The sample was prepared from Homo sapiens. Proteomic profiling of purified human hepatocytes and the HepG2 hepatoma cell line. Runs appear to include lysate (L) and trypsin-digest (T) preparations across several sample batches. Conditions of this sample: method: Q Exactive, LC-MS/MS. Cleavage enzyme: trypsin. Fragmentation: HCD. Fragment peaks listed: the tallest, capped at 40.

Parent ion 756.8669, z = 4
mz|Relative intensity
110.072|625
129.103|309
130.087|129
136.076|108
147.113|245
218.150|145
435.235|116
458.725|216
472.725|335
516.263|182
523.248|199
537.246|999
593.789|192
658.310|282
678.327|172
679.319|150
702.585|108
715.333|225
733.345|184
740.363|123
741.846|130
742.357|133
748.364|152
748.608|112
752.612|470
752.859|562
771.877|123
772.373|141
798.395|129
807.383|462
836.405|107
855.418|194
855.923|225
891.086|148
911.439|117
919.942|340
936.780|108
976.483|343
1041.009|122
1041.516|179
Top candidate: MRLDYQHEIENLQNQQDSERAAHAK
Assignment confidence: firm
Mods: none | Molecular formula: C125H198N42O44S | Calculated monoisotopic mass: 3023.4268 Da | Mass error: +3.9 ppm | Share of listed intensity explained: 83% | Bond coverage: 12 of 24 | Source protein: CAP-Gly domain-containing linker protein 1 (CLIP1, P30622) | Organism: Homo sapiens | Precursor neutral mass: 3023.438 Da | Order not fixed by the main ion series: M1-D4, Q13-D17, S18-H23
Labelled peaks: y(1) (147.113), y(2) (218.150), y(8)^2 (435.235), y(13)^2 (741.846), y(14)^2 (798.395), y(15)^2 (855.418), y(16)^2 (919.942), y(17)^2 (976.483), y(18)^2 (1041.009), b(4) (516.263), b(5) (679.319), b(6) (807.383), b(7)^2 (472.725), b(8)^2 (537.246), b(9)^2 (593.789), b(10)^2 (658.310), b(11)^2 (715.333), b(12)^2 (771.877), y(1)-18 (129.103), y(1)-17 (130.087), y(13)-17^2 (733.345), y(16)-17^2 (911.439), prec-17^4 (752.612), immonium H (110.072), immonium Y (136.076), prec-17^4 iso1 (752.859), b(12)^2 iso1 (772.373), y(15)^2 iso1 (855.923), y(18)^2 iso1 (1041.516)